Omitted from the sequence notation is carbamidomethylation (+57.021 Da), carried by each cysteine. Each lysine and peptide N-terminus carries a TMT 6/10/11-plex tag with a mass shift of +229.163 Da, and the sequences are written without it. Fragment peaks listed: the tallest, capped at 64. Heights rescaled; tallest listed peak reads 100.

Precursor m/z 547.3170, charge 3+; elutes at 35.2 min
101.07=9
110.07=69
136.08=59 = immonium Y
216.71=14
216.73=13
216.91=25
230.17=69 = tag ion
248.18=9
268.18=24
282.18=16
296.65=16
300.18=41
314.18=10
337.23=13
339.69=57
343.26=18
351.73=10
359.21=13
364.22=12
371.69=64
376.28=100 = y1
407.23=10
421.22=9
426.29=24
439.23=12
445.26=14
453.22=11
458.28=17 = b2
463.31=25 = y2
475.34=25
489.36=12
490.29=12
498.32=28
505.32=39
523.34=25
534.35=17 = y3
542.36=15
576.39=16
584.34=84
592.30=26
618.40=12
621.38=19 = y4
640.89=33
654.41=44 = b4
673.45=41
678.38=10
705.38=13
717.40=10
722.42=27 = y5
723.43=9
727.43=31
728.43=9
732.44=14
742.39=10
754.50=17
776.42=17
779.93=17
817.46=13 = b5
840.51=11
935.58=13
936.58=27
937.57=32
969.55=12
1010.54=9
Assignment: DLPVYTTSASK
Posterior probability: 0.98
Mods: only the fixed ones
Formula: C68[13C]8H124N14[15N]2O23
Cleavages seen: 8 of 10
Neutral mass: 1638.929 Da
Order taken from the database: D1-L2, P3-V4

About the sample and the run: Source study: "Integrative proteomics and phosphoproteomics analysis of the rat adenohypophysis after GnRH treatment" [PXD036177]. This sample is of Rattus norvegicus origin. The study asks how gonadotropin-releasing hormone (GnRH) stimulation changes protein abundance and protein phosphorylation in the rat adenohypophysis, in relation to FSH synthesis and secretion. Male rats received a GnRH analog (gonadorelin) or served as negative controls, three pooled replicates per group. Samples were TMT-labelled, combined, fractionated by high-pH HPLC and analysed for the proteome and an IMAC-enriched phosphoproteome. Recorded for this sample: material: adenohypophysis; multiplexed conditions: negative control and GnRH (gonadorelin) treated. enzyme=trypsin. Peptides were fragmented with HCD and the spectra were recorded on Q Exactive HF.